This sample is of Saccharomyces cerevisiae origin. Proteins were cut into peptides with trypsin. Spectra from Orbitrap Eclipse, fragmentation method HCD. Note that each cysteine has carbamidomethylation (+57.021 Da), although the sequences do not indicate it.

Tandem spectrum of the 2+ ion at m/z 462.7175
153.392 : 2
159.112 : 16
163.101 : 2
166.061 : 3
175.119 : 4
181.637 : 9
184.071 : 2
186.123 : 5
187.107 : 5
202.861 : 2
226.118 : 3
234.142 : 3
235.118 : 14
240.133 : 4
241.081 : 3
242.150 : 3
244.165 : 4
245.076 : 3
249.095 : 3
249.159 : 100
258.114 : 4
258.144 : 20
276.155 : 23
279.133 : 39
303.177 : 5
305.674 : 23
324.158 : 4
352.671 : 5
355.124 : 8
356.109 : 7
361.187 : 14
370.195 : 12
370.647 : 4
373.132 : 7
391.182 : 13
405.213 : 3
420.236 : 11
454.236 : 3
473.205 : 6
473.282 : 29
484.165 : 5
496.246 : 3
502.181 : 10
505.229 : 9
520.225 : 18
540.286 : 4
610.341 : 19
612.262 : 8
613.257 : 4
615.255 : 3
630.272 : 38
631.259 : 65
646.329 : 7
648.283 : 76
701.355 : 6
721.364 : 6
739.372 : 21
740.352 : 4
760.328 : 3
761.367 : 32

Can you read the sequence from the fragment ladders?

The precursor is at m/z 462.7175, its charge is 2+, and its neutral mass is 923.420 Da.

y ions, from the C-terminus, starting at water plus a proton (19.018):
y2 276.155: +257.137 = a gap that could be E + K, or R + T
y3 391.182: +115.027 = D
y4 520.225: +129.043 = E
y5 648.283: +128.058 = Q
y6 761.367: +113.084 = L/I
The gap from the last y ion to the whole peptide (MH+) is 163.06, which corresponds to Y

So far the sequence reads YLQED(257.137 Da), with masses in place of the unread parts. Leu and Ile weigh the same, so both are written L.

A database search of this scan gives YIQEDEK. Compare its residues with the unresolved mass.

257.137: EK, 257.138 by calculation
The peptide's calculated mass is 923.424 Da.

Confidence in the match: high, 99%
Peak identities: 242.150 is internal IQ; 245.076 is internal ED; 249.159 is a2; 258.144 is y2-H2O; 276.155 is y2; 355.124 is internal QED-H2O; 373.132 is internal QED; 391.182 is y3; 405.213 is b3; 502.181 is internal QEDE; 520.225 is y4; 630.272 is y5-H2O; 631.259 is y5-NH3; 648.283 is y5; 761.367 is y6